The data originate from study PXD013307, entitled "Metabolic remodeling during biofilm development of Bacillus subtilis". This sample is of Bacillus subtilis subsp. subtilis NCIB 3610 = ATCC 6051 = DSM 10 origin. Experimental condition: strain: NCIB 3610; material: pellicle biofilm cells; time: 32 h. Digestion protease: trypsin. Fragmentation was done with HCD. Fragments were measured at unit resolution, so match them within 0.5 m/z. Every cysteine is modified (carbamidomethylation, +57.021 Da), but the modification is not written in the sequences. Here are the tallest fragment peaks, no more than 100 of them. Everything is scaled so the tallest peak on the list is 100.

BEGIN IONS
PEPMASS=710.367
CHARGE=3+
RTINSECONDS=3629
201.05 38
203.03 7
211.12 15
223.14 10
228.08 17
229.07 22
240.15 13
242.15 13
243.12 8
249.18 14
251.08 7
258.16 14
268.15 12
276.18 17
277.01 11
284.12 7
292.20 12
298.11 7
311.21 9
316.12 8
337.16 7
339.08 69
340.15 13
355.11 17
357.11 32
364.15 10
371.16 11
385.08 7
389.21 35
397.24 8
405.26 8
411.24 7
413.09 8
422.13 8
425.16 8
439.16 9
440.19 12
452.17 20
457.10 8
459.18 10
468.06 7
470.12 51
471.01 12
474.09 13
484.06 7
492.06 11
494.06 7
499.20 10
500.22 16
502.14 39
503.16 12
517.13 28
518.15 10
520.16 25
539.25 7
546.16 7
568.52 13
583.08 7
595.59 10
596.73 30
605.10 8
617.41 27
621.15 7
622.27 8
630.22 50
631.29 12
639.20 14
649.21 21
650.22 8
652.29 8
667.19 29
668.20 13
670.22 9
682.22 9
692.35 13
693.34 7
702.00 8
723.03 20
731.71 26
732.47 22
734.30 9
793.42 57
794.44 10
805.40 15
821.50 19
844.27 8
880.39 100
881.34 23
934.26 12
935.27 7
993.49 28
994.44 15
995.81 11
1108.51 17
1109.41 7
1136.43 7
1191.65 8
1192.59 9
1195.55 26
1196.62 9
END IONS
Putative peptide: EVQYFPGLSDLSYLQLEK (confident)
Modified residues: none
Molecular formula: C99H149N21O31
Theoretical neutral mass: 2128.0728 Da
Matched intensity: 51%
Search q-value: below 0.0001
Organism: Bacillus subtilis
Measured neutral mass: 2128.079 Da
Order taken from the database: E1-V2, P6-L8, E17-K18
Ions assigned: 276.18 y_2, 389.21 y_3, 517.13 y_4, 630.22 y_5, 793.42 y_6, 397.24 y_6(2+), 880.39 y_7, 993.49 y_8, 1108.51 y_9, 1195.55 y_10, 805.40 y_14(2+), 229.07 b_2, 357.11 b_3, 520.16 b_4, 667.19 b_5, 1136.43 b_10, 371.16 y_3-H2O, 499.20 y_4-H2O, 500.22 y_4-NH3, 339.08 b_3-H2O, 649.21 b_5-H2O, 201.05 a_2, 639.20 a_5, 502.14 b_4-H2O or b_9-H2O(2+), 518.15 y_4 M+1, 631.29 y_5 M+1, 668.20 b_5 M+1, 794.44 y_6 M+1, 881.34 y_7 M+1, 994.44 y_8 M+1, 1109.41 y_9 M+1, 1196.62 y_10 M+1